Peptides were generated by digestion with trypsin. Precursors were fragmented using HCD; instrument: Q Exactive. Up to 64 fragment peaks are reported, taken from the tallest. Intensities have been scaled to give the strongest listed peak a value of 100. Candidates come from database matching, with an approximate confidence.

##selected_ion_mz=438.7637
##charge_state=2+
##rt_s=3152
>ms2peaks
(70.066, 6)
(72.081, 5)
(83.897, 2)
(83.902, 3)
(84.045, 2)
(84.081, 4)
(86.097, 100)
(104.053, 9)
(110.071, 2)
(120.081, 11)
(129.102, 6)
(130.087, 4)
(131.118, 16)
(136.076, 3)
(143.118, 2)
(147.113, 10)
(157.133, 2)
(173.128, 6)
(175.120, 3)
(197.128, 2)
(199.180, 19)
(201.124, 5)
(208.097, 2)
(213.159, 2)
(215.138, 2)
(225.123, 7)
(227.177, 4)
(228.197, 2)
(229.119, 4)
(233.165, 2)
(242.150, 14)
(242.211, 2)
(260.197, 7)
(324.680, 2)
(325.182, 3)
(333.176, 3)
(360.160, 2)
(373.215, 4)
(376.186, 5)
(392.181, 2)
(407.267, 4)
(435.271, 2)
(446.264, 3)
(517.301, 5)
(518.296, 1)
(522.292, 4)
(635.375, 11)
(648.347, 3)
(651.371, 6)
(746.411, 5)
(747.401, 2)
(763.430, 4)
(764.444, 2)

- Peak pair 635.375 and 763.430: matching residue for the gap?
  That is a gap of 128.055, so it matches glutamine (Q) (residue mass 128.059).

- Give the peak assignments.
  Imm-L/I 86.097, int(LI-28) 199.180, b2 242.150, y5 635.375, Imm-F 120.081, y1 147.113, b2-17 225.123, y2 260.197, y1-18 129.102, y6-17 746.411, int(DFL) 376.186, y6-18(2+) 373.215, y1-17 130.087, int(LI) 227.177, Imm-K-17 84.081, y6 763.430, Imm-Q-17 84.045

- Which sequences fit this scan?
  * LQDFLIK	0.85

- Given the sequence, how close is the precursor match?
  The m/z calculates to 438.7631, so the error is +1.4 ppm.

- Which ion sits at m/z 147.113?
  It is y1 at m/z 147.113: the last residue (K), charge 1+.